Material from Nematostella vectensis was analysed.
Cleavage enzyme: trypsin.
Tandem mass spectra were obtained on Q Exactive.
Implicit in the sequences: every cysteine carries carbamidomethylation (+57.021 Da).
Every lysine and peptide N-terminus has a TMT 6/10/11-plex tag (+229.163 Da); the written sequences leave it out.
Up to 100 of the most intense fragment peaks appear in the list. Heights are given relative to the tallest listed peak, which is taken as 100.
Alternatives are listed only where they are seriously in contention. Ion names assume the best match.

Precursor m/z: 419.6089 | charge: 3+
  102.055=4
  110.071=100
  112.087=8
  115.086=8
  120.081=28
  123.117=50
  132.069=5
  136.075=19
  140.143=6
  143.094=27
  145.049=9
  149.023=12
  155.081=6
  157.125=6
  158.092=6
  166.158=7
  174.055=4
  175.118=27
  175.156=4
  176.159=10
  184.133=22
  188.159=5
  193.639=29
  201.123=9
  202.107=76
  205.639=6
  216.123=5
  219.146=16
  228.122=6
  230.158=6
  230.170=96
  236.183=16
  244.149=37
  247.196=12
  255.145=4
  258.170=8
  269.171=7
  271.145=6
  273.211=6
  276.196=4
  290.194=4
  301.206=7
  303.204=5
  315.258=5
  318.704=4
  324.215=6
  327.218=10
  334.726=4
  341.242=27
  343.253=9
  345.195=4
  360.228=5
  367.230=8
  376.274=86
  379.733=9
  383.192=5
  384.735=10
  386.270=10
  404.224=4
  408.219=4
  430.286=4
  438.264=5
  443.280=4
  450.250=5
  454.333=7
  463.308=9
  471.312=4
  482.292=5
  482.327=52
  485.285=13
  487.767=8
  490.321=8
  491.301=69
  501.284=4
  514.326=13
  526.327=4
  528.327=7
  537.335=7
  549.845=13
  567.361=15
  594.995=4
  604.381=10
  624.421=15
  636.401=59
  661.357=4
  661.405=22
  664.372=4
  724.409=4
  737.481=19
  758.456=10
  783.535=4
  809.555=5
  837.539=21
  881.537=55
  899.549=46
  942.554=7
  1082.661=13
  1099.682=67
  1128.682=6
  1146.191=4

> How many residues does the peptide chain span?
7 amino acid residues.

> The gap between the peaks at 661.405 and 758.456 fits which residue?
The distance between the peaks is 97.051, which fits the residue mass of proline (P), 97.053.

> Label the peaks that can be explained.
y1+ +K (376.27); y2+ +D (491.30); y3+ +L (604.38); y4+ +G (661.41); y5+ +P (758.46); y5++ (379.73); b1+ +R (386.27); b1++ (193.64); b4++ +LPG (327.22); b6+ +LD (881.54); b2-NH3+ (482.33); b3-NH3++ (290.19); b4-NH3+ (636.40); b4-NH3++ (318.70); internal PGLD (383.19); Imm-R-NH3 (112.09); intact tag (230.17)

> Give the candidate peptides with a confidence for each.
RLPGLDK
Estimated probability: 99%

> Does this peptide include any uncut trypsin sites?
Missed cleavage count: 1; located after R1.

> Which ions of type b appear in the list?
b1, b4 and b6.

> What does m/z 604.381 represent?
The ion at m/z 604.381 is y3+, corresponding to the last 3 residues (LDK), charge 1+.